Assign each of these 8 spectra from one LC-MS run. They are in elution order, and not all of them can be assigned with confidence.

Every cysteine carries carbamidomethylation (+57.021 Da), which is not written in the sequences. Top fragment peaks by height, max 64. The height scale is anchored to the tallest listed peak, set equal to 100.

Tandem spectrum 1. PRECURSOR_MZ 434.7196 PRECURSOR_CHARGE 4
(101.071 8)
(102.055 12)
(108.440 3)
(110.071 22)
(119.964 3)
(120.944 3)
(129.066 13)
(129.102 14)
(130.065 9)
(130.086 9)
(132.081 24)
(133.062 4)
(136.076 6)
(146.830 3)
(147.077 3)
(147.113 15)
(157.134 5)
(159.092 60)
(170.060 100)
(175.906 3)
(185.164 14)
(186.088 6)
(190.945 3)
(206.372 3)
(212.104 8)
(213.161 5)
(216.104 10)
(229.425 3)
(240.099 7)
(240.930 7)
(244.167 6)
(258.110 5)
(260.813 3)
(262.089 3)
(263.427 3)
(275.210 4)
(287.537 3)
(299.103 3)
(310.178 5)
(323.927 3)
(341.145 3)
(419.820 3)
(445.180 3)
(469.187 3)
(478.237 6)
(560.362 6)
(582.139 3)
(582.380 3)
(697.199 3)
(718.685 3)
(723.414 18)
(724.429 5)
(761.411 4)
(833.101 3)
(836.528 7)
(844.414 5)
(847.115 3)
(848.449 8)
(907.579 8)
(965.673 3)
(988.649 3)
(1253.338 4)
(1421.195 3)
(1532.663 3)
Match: WEQTM(ox)HAIYERKK [90%]
Modifications: oxidation on M5 | Monoisotopic mass: 1734.8512 Da | Intensity explained: 33% | Stretches of unproven order: W1-Q3, T4-I8, E10-R11
Matched peaks: 147.113 [y1], 275.210 [y2], 560.362 [y4], 723.414 [y5], 323.927 [y10^4], 129.102 [y1-H2O], 130.086 [y1-NH3], 101.071 [imm. Q], 102.055 [imm. E], 110.071 [imm. H], 136.076 [imm. Y], 159.092 [imm. W]

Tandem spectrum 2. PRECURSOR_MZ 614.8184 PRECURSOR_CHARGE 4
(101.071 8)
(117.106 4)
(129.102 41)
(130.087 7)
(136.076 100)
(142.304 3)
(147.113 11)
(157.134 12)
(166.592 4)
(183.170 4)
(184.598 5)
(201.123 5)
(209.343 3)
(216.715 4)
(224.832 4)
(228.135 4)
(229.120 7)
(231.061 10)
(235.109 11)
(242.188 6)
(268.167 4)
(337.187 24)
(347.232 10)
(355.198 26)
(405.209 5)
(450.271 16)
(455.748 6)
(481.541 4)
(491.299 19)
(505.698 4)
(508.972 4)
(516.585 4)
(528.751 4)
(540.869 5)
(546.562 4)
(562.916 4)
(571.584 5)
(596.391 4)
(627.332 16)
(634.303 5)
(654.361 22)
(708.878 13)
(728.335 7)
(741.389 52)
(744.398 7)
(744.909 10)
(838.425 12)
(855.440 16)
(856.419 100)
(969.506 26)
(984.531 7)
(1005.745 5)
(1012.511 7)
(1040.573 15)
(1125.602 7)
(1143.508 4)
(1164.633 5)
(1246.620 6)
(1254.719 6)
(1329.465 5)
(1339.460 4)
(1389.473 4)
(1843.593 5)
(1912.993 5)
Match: KLNIARNEQDAYAIN(deam)SYTRSK [90%]
Modifications: deamidation on N15 | Monoisotopic mass: 2455.2456 Da | Intensity explained: 61% | Stretches of unproven order: K1-L2, N3-A11, T18-S20
Matched peaks: 147.113 [y1], 491.299 [y4], 654.361 [y5], 741.389 [y6], 856.419 [y7], 969.506 [y8], 242.188 [b2], 627.332 [b11^2], 708.878 [b12^2], 744.398 [b13^2], 129.102 [y1-H2O], 130.087 [y1-NH3], 838.425 [y7-H2O], 1164.633 [b10-H2O], 201.123 [int. IN(deam)-CO], 228.135 [int. LN], 229.120 [int. IN(deam)], 235.109 [int. AY], 101.071 [imm. Q], 136.076 [imm. Y]

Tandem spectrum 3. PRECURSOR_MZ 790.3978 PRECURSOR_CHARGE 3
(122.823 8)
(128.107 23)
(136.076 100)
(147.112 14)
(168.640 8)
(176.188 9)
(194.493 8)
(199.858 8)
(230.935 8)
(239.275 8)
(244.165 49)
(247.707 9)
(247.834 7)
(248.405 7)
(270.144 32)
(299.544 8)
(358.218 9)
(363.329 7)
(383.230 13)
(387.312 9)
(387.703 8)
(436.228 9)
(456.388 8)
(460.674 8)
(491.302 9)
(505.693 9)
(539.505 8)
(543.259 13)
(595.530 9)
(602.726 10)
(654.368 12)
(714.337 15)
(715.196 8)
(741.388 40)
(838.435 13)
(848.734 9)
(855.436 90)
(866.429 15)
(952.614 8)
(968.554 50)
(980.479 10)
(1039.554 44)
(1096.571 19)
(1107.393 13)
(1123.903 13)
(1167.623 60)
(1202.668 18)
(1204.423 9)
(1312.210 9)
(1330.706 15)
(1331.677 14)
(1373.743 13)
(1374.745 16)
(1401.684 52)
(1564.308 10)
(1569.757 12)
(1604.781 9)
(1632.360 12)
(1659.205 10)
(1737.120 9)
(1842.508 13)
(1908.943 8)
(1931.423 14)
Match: (ac)-LNIARNEQDAYAINSYTRSK [90%]
Modifications: acetylation on the N-terminus | Monoisotopic mass: 2368.1771 Da | Intensity explained: 39% | Stretches of unproven order: L1-N2, A4-Y11, T17-S19
Matched peaks: 147.112 [y1], 491.302 [y4], 654.368 [y5], 741.388 [y6], 855.436 [y7], 1039.554 [y9], 270.144 [b2], 383.230 [b3], 1401.684 [b12], 128.107 [a1], 136.076 [imm. Y]

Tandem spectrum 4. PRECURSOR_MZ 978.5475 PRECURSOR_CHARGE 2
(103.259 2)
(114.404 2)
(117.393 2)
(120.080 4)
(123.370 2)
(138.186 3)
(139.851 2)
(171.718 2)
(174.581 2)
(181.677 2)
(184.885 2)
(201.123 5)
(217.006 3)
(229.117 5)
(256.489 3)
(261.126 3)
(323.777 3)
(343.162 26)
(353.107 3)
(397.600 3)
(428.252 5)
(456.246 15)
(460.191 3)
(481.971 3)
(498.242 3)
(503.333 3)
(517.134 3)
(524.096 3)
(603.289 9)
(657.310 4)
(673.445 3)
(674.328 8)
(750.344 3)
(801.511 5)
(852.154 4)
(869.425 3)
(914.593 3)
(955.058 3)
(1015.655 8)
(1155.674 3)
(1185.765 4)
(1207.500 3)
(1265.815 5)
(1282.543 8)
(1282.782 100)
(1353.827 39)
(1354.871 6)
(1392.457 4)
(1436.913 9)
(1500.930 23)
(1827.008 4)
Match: DLNLM(ox)APGLTIQAVRVTK [90%]
Modifications: oxidation on M5 | Monoisotopic mass: 1955.0874 Da | Intensity explained: 59% | Stretches of unproven order: D1-L2, P7-T10, I11-Q12, A13-V14, R15-K18
Matched peaks: 503.333 [y4], 673.445 [y6], 914.593 [y8], 1282.782 [y12], 1353.827 [y13], 229.117 [b2], 343.162 [b3], 456.246 [b4], 603.289 [b5], 674.328 [b6], 201.123 [a2], 428.252 [a4], 261.126 [int. LM(ox)]

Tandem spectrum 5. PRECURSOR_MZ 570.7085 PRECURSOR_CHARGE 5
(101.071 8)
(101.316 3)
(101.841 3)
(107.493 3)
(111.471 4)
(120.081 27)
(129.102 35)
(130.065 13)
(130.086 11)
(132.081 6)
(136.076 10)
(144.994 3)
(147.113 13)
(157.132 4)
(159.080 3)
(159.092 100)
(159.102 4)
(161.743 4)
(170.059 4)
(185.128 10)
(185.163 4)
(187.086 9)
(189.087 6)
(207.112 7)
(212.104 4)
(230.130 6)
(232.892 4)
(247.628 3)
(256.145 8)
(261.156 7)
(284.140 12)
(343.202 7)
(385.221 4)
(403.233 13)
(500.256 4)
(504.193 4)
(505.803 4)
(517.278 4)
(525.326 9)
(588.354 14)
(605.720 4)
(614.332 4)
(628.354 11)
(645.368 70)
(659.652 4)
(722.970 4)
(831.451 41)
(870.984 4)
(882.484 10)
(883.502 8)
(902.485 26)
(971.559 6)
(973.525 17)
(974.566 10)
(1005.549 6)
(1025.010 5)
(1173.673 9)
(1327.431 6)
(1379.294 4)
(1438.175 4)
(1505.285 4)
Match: PWKLSFSYGRALQASALAAWGGKAANK [90%]
Modifications: none | Monoisotopic mass: 2848.5137 Da | Intensity explained: 68% | Stretches of unproven order: P1-W2, K3-L4, S5-L17, G22-K23
Matched peaks: 147.113 [y1], 261.156 [y2], 403.233 [y4], 588.354 [y6], 645.368 [y7], 831.451 [y8], 902.485 [y9], 973.525 [y10], 284.140 [b2], 525.326 [b4], 129.102 [y1-H2O], 130.086 [y1-NH3], 385.221 [y4-H2O], 883.502 [y18-H2O^2], 256.145 [a2], 157.132 [int. AL-CO], 185.128 [int. AL], 101.071 [imm. Q], 120.081 [imm. F], 136.076 [imm. Y], 159.092 [imm. W]

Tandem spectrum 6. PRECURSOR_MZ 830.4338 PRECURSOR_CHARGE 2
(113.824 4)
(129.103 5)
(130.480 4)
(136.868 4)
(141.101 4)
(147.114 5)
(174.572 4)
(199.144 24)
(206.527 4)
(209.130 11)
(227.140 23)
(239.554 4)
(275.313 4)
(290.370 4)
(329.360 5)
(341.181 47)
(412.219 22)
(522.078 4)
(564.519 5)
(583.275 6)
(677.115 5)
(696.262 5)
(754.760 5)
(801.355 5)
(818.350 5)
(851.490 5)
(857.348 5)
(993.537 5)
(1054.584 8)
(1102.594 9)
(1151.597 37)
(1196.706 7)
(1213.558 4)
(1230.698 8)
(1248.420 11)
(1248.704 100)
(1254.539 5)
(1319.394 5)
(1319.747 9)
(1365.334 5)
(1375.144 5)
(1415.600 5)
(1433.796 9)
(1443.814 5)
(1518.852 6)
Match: (ac)-ALNAPPGTSLISFSDK [90%]
Modifications: acetylation on the N-terminus | Monoisotopic mass: 1658.8516 Da | Intensity explained: 38% | Stretches of unproven order: A1-L2, P6-I11, S12-D15
Matched peaks: 147.114 [y1], 583.275 [y5], 1151.597 [y11], 227.140 [b2], 341.181 [b3], 412.219 [b4], 129.103 [y1-H2O], 209.130 [b2-H2O], 199.144 [a2]

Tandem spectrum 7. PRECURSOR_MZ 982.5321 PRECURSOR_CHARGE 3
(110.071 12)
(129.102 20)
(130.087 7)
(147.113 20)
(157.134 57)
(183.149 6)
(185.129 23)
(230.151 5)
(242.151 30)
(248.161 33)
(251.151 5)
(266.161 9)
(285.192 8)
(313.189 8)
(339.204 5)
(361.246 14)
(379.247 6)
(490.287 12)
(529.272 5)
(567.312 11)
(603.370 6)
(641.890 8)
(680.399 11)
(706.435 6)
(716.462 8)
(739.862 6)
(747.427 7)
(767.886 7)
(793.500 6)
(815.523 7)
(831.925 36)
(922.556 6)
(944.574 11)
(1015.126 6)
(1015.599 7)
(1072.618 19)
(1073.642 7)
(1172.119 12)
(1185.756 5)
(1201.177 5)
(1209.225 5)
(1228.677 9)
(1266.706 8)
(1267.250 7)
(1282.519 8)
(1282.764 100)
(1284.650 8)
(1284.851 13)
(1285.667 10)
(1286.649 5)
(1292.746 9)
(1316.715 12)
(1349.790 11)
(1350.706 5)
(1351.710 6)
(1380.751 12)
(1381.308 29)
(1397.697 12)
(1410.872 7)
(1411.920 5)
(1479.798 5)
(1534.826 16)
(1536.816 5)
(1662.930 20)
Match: ALGATDCLNPRDLHKPIQEVIIELTK with an M+1 precursor [90%]
Modifications: only the fixed ones | Monoisotopic mass: 2943.5852 Da | Intensity explained: 68% | Stretches of unproven order: A1-L2, T5-D6, C7-L13, P16-I17
Matched peaks: 147.113 [y1], 248.161 [y2], 361.246 [y3], 490.287 [y4], 603.370 [y5], 716.462 [y6], 815.523 [y7], 944.574 [y8], 1072.618 [y9], 1282.764 [y11], 641.890 [y11^2], 1410.872 [y12], 1316.715 [y22^2], 1380.751 [y24^2], 185.129 [b2], 242.151 [b3], 313.189 [b4], 529.272 [b6], 1397.697 [b13], 767.886 [b14^2], 831.925 [b15^2], 129.102 [y1-H2O], 130.087 [y1-NH3], 230.151 [y2-H2O], 157.134 [a2], 285.192 [a4], 251.151 [int. LH], 266.161 [int. HK], 339.204 [int. PIQ], 379.247 [int. LHK], 567.312 [int. PIQEV], 680.399 [int. PIQEVI], 747.427 [int. PRDLHK], 110.071 [imm. H]

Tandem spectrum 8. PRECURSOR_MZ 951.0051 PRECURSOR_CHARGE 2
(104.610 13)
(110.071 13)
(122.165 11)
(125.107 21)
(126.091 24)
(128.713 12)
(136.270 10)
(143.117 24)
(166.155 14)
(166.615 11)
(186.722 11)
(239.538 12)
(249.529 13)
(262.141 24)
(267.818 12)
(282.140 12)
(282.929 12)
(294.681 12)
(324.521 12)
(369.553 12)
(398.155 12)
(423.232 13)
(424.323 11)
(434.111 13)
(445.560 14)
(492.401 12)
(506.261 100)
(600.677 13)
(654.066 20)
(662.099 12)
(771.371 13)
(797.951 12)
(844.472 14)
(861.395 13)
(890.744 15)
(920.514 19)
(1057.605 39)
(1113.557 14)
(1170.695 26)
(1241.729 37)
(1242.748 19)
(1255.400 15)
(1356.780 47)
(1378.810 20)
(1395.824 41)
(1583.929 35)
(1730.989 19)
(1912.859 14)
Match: (ac)-KFNLDALVTHTLPFDK [50%]; or K(ac)FNLDALVTHTLPFDK [5%]
Matched peaks (first sequence): 262.141 [y2], 506.261 [y4], 844.472 [b7], 143.117 [a1], 110.071 [imm. H]

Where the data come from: Organism: Homo sapiens. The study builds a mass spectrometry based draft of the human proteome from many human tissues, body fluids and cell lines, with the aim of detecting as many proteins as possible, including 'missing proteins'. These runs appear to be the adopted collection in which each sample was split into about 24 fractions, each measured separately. Proteolysis: trypsin. The fragmentation method was HCD.